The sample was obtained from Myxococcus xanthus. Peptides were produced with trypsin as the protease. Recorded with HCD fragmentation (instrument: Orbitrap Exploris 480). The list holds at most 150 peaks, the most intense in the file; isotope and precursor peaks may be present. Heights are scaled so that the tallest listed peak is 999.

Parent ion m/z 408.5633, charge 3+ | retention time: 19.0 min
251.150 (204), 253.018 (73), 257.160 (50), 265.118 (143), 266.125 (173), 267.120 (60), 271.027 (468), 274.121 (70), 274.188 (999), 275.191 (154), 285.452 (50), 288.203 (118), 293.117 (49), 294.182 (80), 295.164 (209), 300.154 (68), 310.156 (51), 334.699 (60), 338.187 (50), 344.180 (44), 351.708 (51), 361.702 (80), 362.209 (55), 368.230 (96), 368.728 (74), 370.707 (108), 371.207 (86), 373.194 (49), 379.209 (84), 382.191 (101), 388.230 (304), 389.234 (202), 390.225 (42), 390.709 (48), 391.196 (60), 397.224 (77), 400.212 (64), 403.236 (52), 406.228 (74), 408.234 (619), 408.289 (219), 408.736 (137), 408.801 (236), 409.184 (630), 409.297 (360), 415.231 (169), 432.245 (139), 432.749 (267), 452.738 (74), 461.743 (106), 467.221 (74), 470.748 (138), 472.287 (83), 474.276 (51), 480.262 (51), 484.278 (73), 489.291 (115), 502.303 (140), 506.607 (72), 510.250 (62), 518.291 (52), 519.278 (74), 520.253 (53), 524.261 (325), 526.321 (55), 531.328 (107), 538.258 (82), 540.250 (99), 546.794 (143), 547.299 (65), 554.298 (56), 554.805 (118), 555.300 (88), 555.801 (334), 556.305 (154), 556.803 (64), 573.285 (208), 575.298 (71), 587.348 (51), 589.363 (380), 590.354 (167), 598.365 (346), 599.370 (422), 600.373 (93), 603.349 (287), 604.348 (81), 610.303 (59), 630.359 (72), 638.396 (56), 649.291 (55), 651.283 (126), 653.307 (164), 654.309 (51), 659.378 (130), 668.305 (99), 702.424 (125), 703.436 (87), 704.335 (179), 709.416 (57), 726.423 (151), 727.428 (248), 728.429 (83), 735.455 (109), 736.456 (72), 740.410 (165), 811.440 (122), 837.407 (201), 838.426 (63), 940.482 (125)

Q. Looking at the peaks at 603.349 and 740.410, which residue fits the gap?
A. Between the peaks lies a gap of 137.061, matching histidine (H), for which the residue mass is 137.059.

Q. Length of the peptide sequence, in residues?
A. Its length is 11 residues.

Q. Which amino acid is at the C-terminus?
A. Arginine, i.e. R.

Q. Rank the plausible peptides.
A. LGIEAHTLDVR (0.99)

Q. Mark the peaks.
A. y(2) 274.188, y(10)(2+) 555.801, y(5) 603.349, y(6) 740.410, y(10)(2+) M+1 556.305, y(2) M+1 275.191, y(10)-H2O(2+) 546.794, y(4) 502.303, y(8)(2+) 470.748, y(8) 940.482, y(7) 811.440, y(6)(2+) 370.707, y(8)-H2O(2+) 461.743, y(3)-H2O 371.207, y(5) M+1 604.348, b(7)(2+) 361.702, y(7)-H2O(2+) 397.224, y(7)(2+) 406.228, b(5) 484.278, int GIE 300.154, y(10)-H2O(2+) M+1 547.299, y(10)(2+) M+2 556.803, y(9)-H2O(2+) 518.291, y(2)-NH3 257.160

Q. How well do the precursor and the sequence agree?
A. The calculated m/z is 408.5629, so the error is +0.9 ppm.

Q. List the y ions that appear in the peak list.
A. y2, y4, y5, y6, y7, y8 and y10.